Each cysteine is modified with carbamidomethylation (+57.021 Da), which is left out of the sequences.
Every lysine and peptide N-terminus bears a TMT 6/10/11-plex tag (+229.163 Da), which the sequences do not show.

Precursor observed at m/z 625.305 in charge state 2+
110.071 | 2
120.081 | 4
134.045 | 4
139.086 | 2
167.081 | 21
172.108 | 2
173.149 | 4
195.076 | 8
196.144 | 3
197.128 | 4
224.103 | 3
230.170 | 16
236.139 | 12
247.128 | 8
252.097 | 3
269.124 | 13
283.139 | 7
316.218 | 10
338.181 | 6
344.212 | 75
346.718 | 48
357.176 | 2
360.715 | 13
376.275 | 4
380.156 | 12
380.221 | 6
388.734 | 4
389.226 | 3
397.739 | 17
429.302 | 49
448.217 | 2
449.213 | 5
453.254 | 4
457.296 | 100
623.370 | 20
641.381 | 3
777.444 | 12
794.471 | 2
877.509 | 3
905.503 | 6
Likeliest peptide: NIPS[+79.9663]PGQLD
Probability correct: 99%
Monoisotopic mass: 1248.5954 Da
Cleavages seen: 4 of 8
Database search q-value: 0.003
Species: Homo sapiens
Termini: one end was not made by the enzyme
Matched peaks: y1 (134.05) | cleaved tag (230.17) | y2 (247.13) | internal PGQ (283.14) | a1 (316.22) | b1 (344.21) | y3-18 (357.18) | a2 (429.30) | b2 (457.30) | b4-98 (623.37) | b6-98 (777.44) | b7-98 (905.50)

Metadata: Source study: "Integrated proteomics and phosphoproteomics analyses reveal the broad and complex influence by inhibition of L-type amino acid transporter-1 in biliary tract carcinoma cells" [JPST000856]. Sample origin: Homo sapiens. Conditions of this sample: strain: HuCCT1; material: biliary tract cancer cells; extract: IMAC phosphopeptide enrichment. Cleavage enzyme: trypsin. Instrument | Q Exactive.